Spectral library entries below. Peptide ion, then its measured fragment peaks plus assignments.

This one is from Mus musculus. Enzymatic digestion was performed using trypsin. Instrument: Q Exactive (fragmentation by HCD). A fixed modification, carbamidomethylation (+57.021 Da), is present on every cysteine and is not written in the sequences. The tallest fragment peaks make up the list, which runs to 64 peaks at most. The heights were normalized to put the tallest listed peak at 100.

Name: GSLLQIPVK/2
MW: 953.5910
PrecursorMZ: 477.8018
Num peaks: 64
70.066 11 immonium P
72.081 11 immonium V
74.061 1
84.045 4 immonium Q-NH3
84.081 7 immonium K-NH3
86.089 1
86.097 100 immonium L/I
89.060 4
101.071 2 immonium Q
102.055 2
110.072 4
117.066 2 a2
120.081 9
129.102 8 y1-H2O
130.086 4 y1-NH3
133.086 2
136.076 5
143.119 1
145.060 1 b2
147.113 12 y1
157.133 9
169.134 2 internal PV-CO
173.129 5 internal SL-CO
175.118 7
183.150 2 internal IP-CO
185.128 7
187.144 3
191.103 9
197.129 5 internal PV
199.180 6 internal LL-CO
201.123 2 internal SL
211.144 1 internal IP
215.139 5
227.175 1 internal LL
240.133 15 b3-H2O
242.149 3 internal LQ
243.134 1
246.181 2 y2
258.145 4 b3
286.140 1
309.203 4
325.224 1 y3-H2O
343.232 27 y3
355.066 3
355.233 1 internal LLQ
368.562 1
397.803 1
403.374 1
441.827 5
456.319 6 y4
459.792 2
459.848 2
469.252 4
470.331 1
471.294 2
495.834 2
567.351 6 y5-NH3
584.374 11 y5
585.369 1
697.458 12 y6
769.367 6
770.359 4
810.536 2 y7
840.398 2
Chance of being right: 99%